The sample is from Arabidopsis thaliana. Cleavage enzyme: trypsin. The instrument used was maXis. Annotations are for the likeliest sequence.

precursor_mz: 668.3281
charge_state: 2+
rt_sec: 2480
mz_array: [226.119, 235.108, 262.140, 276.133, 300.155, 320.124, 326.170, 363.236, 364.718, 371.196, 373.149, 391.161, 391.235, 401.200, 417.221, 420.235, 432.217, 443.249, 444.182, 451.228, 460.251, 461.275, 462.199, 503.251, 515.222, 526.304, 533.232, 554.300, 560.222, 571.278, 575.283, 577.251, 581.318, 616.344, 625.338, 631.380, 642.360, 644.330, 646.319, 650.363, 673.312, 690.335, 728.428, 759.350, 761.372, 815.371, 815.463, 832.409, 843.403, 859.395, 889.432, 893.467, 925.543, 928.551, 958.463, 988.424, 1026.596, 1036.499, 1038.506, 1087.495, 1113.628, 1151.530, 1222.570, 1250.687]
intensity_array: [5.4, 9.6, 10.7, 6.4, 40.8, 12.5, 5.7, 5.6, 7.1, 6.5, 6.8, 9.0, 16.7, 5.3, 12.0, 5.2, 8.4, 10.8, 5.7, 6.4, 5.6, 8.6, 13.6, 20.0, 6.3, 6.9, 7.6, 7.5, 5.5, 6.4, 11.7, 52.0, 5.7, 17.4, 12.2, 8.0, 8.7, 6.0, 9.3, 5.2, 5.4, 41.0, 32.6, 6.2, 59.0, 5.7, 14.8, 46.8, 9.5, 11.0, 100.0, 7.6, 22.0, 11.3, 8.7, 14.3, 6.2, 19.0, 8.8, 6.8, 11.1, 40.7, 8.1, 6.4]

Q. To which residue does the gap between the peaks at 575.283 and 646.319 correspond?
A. The gap equals 71.036 and corresponds to alanine (A), which has a residue mass of 71.037.

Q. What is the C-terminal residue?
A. Arginine (R)

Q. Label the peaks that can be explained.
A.
ion	m/z
y4	417.22
y5	577.25
y6	690.34
y7	761.37
y8	832.41
y9	889.43
y10	1036.50
y11	1151.53
y12	1222.57
b3	300.16
b6	575.28
b7	646.32
y5-NH3	560.22
y6-NH3	673.31
FGA internal	276.13
DFG internal	320.12
ADFG internal	391.16

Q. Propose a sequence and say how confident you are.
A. LADFGAAIC[+57.0215]GANR 0.99
Probable second peptide in the scan: TITGFQTHSTPVLLAAGER, charge 3, m/z 667.03; its peaks: y4 432.22, y6 616.34, y9 925.54, y10 1026.60, y11 1113.63, y12 1250.69